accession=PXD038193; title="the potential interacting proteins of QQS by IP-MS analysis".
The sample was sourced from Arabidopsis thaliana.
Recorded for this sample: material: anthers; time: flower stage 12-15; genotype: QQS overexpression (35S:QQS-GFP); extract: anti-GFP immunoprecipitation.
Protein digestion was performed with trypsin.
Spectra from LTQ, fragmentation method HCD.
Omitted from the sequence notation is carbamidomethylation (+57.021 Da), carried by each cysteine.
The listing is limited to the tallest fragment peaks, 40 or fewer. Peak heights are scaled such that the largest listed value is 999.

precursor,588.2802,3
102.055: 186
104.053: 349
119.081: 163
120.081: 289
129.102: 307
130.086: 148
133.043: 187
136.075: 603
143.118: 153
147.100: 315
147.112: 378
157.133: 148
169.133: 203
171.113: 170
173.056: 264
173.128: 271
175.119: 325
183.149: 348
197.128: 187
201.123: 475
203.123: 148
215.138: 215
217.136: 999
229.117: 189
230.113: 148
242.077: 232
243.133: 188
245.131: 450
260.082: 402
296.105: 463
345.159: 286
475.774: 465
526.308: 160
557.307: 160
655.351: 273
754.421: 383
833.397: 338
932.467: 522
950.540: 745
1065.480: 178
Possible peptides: {"DGSMVCYPVVETIHR": "high"}
Modified residues: only the fixed ones
Precursor error: +0.5 ppm
Cleavages seen: 7 of 14
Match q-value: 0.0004
Precursor neutral mass: 1761.819 Da
Peaks accounted for:
imm E	102.055
imm M	104.053
imm C(cam)	133.043
imm Y	136.075
b2	173.056
y1	175.119
b3-H2O	242.077
y8++	475.774
y4	526.308
y9++	557.307
y5	655.351
y6	754.421
y8	950.540